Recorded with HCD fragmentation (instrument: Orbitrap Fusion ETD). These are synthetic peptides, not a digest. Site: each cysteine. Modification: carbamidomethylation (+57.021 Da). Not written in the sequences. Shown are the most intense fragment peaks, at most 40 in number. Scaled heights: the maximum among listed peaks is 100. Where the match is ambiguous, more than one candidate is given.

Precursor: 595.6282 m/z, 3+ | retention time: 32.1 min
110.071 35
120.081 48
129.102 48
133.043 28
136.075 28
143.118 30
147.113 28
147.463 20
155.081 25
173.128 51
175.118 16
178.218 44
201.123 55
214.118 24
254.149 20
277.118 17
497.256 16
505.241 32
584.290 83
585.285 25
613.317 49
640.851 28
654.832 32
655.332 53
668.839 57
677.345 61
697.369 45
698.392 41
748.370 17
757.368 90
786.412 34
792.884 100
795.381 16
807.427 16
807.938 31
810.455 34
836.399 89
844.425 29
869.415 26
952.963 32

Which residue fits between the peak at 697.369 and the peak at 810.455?
It works out to 113.086, which fits leucine or isoleucine (L/I) (residue mass 113.084).

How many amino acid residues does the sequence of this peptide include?
Residue count: 16.

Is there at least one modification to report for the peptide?
The answer is no.

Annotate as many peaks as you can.
imm H = 110.071, imm C(cam) = 133.043, a2 = 173.128, y1 = 175.118, b2 = 201.123, b3-H2O = 254.149, y4 = 497.256, y13(3+) = 505.241, y5 = 584.290, y5+i = 585.285, y11(2+) = 613.317, y12-NH3(2+) = 668.839, y12(2+) = 677.345, y6 = 697.369, y13(2+) = 757.368, y14(2+) = 792.884, y7 = 810.455, y15(2+) = 836.399

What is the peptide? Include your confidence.
1. LSACQDATQLLSHGQR (99%)